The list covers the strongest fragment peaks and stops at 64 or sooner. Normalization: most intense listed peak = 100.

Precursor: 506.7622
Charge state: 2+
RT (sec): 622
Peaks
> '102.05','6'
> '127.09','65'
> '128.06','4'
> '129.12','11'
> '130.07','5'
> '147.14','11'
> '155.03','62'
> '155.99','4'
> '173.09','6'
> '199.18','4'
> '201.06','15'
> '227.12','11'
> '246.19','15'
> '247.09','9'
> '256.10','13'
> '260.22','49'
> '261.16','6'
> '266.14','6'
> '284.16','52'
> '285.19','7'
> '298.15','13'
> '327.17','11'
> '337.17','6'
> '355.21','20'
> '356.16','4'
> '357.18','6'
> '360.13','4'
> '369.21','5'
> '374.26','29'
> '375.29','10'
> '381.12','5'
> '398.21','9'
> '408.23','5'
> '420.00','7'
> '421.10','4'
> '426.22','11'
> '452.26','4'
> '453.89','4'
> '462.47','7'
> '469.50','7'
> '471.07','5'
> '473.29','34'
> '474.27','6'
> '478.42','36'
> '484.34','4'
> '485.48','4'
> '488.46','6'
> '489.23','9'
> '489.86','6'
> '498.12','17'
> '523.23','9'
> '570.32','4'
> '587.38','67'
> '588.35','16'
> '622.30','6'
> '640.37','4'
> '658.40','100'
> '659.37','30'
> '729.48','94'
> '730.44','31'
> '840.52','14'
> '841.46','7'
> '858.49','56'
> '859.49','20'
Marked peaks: {"a2": 127.09, "b2": 155.03, "y2": 246.19, "a3": 256.10, "b3-H2O": 266.14, "b3": 284.16, "a4": 327.17, "b4-H2O": 337.17, "b4": 355.21, "y3-NH3": 357.18, "y3": 374.26, "y3 M+1": 375.29, "a5": 398.21, "b5-H2O": 408.23, "b5": 426.22, "y4": 473.29, "y4 M+1": 474.27, "y9++": 478.42, "parent-H2O++": 498.12, "b6-NH3": 523.23, "y5-NH3": 570.32, "y5": 587.38, "y5 M+1": 588.35, "b7-NH3": 622.30, "y6-H2O": 640.37, "y6": 658.40, "y6 M+1": 659.37, "y7": 729.48, "y7 M+1": 730.44, "y8": 858.49, "y8 M+1": 859.49}
Top candidate: GPQ(+0.98)AANVQRA (near certain, 99%)
PTMs: deamidation on Q3
Chemical formula: C41H69N15O15
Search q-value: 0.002
From protein: Cold-shock DNA-binding domain protein (Ccel_2901, B8I895)
Position in protein: 57-66
Measured neutral mass: 1011.510 Da

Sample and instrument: Sample conditions: organism: Ruminiclostridium cellulolyticum + Desulfovibrio vulgaris + Methanospirillum hungatei + Methanosaeta concilii; strain: H10 + Hildenborough + JF-1 + GP6; material: cells (quad-culture cell pellet); medium: modified VM medium with 10 g/L cellulose. Proteins were proteolysed with trypsin. Instrument: LTQ Orbitrap Elite, HCD. Fragment m/z values are accurate only to about 0.5.